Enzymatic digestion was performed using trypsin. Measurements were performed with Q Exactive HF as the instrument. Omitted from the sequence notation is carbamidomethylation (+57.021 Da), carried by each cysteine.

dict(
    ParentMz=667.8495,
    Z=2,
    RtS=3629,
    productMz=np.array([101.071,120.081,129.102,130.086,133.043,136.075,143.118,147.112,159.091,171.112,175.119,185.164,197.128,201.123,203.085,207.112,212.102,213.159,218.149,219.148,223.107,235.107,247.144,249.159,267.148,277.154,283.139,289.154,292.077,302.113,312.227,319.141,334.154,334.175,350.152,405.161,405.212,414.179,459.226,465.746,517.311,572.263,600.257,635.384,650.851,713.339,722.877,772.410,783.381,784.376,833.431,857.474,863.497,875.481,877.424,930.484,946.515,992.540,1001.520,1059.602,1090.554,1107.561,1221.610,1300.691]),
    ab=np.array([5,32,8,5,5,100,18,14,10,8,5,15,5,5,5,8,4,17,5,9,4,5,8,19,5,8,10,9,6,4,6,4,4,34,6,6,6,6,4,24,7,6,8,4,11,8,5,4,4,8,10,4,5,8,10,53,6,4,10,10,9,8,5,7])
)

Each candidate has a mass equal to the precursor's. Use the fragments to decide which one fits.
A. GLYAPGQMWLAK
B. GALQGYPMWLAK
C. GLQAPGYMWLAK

The peptide is GLYAPGQMWLAK (A). Matched fragment ions of the b and y series: 10 for A, 3 for B and 4 for C.

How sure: confident
Peak annotations:
101.07 immonium Q
129.10 y1-H2O
130.09 y1-NH3
136.08 immonium Y
143.12 a2
147.11 y1
159.09 immonium W
171.11 b2
201.12 y2-NH3
207.11 int(YA-CO)
218.15 y2
235.11 int(YA)
249.16 int(LY-CO)
277.15 int(LY)
283.14 int(PGQ)
334.18 b3
405.21 b4
414.18 int(PGQM)
465.75 y8++
517.31 y4
600.26 int(PGQMW)
713.34 int(PGQMWL)
833.43 y7
930.48 y8
1001.52 y9